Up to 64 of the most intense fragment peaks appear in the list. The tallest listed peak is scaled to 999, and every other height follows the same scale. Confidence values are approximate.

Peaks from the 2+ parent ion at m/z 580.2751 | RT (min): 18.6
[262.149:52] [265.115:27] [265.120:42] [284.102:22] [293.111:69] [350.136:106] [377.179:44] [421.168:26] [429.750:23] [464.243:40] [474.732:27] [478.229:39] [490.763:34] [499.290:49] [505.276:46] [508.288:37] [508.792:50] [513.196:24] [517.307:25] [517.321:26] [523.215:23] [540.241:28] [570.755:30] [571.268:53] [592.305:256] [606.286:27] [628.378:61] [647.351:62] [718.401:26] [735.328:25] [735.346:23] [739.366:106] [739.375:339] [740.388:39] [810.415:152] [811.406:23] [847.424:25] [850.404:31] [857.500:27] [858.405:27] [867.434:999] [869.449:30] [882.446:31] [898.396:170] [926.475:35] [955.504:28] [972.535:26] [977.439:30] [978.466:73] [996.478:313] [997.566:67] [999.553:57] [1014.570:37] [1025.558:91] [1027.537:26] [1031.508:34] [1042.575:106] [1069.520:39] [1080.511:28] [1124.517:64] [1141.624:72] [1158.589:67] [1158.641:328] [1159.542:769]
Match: YEGAFSKDSR
Certainty: 99%
Next best: n/a
Precursor mass error: +4.4 ppm | Matched intensity: 63% | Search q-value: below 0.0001 | Source protein: PorT family protein (D1632_01150, A0A3M7LHW3) | Neutral mass: 1158.536 Da | Residues whose order the peaks leave open: S9-R10
Matched peaks:
262.15: y2
265.12: a2
293.11: b2
350.14: b3
377.18: y3
421.17: b4
478.23: internal-FSKD
505.28: y4
571.27: precursor-H2O(2+)
592.31: y5
739.38: y6
810.42: y7
850.40: y8-NH3
867.43: y8
898.40: b8
978.47: y9-H2O
996.48: y9
1159.54: precursor

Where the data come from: Sampled organism(s): Chryseobacterium nematophagum. The sample: material: culture supernatant (secreted proteins); genotype: wild type; time: overnight culture; extract: TCA precipitation. The proteins had been digested by trypsin. These spectra were measured on timsTOF HT.